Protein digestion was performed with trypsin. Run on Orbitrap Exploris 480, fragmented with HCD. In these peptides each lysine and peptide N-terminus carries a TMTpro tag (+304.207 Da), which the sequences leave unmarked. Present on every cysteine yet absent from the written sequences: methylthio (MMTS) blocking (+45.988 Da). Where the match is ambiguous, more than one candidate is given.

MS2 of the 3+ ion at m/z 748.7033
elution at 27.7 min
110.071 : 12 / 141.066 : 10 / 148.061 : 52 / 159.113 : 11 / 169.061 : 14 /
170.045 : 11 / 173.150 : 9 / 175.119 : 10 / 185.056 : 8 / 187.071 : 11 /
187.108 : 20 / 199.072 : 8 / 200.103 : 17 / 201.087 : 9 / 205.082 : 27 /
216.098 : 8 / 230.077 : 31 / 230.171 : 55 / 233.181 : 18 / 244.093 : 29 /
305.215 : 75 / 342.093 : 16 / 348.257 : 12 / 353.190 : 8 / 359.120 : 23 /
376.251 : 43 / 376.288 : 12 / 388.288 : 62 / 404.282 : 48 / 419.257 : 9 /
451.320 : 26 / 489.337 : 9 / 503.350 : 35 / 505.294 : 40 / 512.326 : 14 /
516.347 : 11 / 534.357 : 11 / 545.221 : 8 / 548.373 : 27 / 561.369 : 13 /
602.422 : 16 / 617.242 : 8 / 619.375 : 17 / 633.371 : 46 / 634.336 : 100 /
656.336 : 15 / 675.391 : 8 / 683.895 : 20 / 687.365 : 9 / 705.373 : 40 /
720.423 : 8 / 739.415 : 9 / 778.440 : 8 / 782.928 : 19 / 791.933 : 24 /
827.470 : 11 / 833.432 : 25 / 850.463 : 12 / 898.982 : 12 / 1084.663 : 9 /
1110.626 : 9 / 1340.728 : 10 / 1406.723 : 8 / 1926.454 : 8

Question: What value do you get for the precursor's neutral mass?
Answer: A neutral mass of 2243.088 Da follows from (m/z − 1.00728) × 3.

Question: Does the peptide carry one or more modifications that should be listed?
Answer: No.

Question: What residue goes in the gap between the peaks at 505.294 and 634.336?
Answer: Difference 129.042, in line with glutamate (E) (residue mass 129.043).

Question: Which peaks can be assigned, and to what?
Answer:
* 148.061 = y1 +E
* 205.082 = y2 +G
* 376.251 = b1 +A
* 505.294 = b2 +E
* 634.336 = b3 +E
* 705.373 = b4 +A
* 833.432 = b5 +Q
* 633.371 = b6²⁺ +K
* 683.895 = b7²⁺ +T
* 791.933 = b9²⁺ +ES
* 898.982 = b11²⁺ +VD
* 187.071 = y2-H2O
* 687.365 = b4-H2O
* 739.415 = b8-H2O²⁺
* 782.928 = b9-H2O²⁺
* 348.257 = a1
* 359.120 = internal-DNE
* 305.215 = tag ion

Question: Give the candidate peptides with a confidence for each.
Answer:
- AEEAQKTESVDNEGE | 0.99

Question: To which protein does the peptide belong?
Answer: High mobility group nucleosome-binding domain-containing protein 3 (HMGN3, Q15651), residues 85 to 99.

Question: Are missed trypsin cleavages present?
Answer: Yes, 1; the enzyme did not cut after K6.